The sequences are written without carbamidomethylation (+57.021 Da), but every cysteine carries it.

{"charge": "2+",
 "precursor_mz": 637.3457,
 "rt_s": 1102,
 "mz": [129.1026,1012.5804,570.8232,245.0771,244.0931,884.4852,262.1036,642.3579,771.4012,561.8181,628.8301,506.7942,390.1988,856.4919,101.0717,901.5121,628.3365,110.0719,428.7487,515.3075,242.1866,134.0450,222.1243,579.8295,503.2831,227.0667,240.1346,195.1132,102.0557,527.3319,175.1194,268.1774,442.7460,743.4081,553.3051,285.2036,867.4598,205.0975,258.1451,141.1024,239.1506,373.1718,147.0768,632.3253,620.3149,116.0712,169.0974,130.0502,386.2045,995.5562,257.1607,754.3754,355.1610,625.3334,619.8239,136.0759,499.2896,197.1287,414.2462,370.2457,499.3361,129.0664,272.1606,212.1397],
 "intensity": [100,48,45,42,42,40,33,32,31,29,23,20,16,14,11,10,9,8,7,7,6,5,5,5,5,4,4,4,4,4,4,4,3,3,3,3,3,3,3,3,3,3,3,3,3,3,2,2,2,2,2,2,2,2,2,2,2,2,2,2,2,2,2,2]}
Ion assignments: 134.0450 is y1 +D, 262.1036 is y2 +Q, 390.1988 is y3 +K, 503.2831 is y4 +L, 632.3253 is y5 +E, 285.2036 is b2 +KR, 414.2462 is b3 +E, 527.3319 is b4 +I, 642.3579 is b5 +D, 771.4012 is b6 +E, 386.2045 is b6²⁺, 884.4852 is b7 +L, 442.7460 is b7²⁺, 1012.5804 is b8 +K, 506.7942 is b8²⁺, 570.8232 is b9²⁺ +Q, 244.0931 is y2-H2O, 245.0771 is y2-NH3, 373.1718 is y3-NH3, 268.1774 is b2-NH3, 625.3334 is b5-NH3, 754.3754 is b6-NH3, 867.4598 is b7-NH3, 995.5562 is b8-NH3, 561.8181 is b9-H2O²⁺, 499.3361 is a4, 743.4081 is a6, 856.4919 is a7, 628.3365 is precursor-H2O²⁺, 628.8301 is precursor-NH3²⁺, 242.1866 is internal LK, 257.1607 is internal KQ, 370.2457 is internal LKQ, 499.2896 is internal ELKQ, 101.0717 is imm. Q, 102.0557 is imm. E
Putative peptide: KREIDELKQD
Probability: 99%
PTMs: none; Elemental formula: C53H92N16O20; Calculated monoisotopic mass: 1272.6674 Da; Explained intensity: 71%; Observed mass: 1272.677 Da

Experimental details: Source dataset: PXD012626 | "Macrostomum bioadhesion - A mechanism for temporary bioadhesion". Sample organism: Macrostomum lignano. Sample conditions: strain: DV1; material: tail tissue; extract: deglycosylated. Digestion was done with Lys-N. Acquisition details: instrument Q Exactive, fragmentation HCD.